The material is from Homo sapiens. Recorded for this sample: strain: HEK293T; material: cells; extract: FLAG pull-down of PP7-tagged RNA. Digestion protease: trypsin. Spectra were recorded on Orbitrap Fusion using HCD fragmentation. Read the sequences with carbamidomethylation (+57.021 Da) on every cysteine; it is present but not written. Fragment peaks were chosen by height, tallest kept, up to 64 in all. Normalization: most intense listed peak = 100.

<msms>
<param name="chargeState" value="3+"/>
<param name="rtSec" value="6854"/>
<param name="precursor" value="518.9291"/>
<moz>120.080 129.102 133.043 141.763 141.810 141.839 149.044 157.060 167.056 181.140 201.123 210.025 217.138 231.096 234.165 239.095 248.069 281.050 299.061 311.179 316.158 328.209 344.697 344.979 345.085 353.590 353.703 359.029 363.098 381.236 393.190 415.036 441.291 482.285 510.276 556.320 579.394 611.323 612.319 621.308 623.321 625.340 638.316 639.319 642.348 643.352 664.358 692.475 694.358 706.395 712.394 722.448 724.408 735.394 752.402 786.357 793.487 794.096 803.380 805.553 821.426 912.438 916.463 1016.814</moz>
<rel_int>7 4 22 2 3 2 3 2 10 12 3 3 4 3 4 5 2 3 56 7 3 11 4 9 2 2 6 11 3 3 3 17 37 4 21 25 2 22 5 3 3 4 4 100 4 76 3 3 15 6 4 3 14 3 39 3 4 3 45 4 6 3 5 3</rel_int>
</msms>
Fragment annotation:
ion	m/z
imm. F	120.080
imm. C(cam)	133.043
y1	181.140
b2-NH3	217.138
b2	234.165
internal CS	248.069
y2-NH3	311.179
y2	328.209
internal CSD-H2O	345.085
internal CSD	363.098
b3	381.236
y6-H2O++	393.190
y3	441.291
a4	482.285
b4	510.276
y4	556.320
a5	611.323
b5-H2O	621.308
y5-H2O	625.340
b5	639.319
y5	643.352
a6	724.408
b6	752.402
y6-NH3	786.357
y6	803.380
b7	912.438
y7	916.463
Likeliest peptide: AR(+6)FEELCSDLFR(+6), very high
Modified residues: a heavy SILAC label on R2 and a heavy SILAC label on R12
Molecular formula: C55[13C]12H103N19O21S
Error: -2.9 ppm
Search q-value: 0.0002
Neutral mass: 1553.765 Da
Order taken from the database: A1-R2